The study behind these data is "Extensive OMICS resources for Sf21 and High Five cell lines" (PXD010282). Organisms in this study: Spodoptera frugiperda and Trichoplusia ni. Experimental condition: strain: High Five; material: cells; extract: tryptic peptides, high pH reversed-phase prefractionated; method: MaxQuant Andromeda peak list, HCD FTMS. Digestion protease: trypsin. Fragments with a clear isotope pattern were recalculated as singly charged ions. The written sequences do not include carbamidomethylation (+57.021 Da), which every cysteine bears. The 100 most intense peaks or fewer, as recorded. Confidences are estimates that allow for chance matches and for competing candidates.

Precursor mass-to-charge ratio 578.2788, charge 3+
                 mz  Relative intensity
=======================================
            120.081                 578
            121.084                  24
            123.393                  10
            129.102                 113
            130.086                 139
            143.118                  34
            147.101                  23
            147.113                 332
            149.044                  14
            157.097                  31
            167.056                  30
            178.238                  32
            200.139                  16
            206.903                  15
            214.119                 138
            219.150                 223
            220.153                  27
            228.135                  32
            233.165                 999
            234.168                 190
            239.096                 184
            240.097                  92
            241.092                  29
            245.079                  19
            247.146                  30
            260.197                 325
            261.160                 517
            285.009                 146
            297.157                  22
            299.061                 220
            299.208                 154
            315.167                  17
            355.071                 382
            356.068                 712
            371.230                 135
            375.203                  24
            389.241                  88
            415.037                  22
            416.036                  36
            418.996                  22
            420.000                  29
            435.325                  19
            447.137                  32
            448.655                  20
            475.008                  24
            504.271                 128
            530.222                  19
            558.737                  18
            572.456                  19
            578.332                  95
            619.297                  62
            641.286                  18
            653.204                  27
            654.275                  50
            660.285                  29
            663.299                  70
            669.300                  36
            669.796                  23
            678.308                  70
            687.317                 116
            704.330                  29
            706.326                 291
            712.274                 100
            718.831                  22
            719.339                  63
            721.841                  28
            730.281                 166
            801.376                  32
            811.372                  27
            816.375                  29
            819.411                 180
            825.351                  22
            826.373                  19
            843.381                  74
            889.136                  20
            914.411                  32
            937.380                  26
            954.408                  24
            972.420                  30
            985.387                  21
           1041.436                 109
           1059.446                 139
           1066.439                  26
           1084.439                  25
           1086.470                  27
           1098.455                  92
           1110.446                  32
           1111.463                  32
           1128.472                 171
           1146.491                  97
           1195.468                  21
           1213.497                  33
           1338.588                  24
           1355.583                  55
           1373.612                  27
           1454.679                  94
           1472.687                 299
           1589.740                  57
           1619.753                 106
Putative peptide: IFVGGLSSEISDDEIK with an aluminium ion in place of three protons (+23.958 Da); the site is not settled (90%)
Labelled peaks: y1 147.113, y2 260.197, y3 389.241, y4 504.271, y5 619.297, y6 706.326, y7 819.411, y8 972.420, y9 1059.446, y9²⁺ 530.222, y10 1146.491, y13 1373.612, y13²⁺ 687.317, y14 1472.687, y15 1619.753, b2 261.160, b9 914.411, y1-H2O 129.102, y1-NH3 130.086, y3-H2O 371.230, y8-H2O 954.408, y9-H2O 1041.436, y10-H2O 1128.472, y13-H2O 1355.583, y13-H2O²⁺ 678.308, y14-H2O 1454.679, y15-H2O²⁺ 801.376, a2 233.165, internal VG 157.097, internal VGG 214.119, internal FV-CO 219.150, internal GGL 228.135, internal DE 245.079, internal FV 247.146, internal GGLS 315.167, internal SDDE 447.137, imm F 120.081, imm F M+1 121.084, internal FV-CO M+1 220.153, a2 M+1 234.168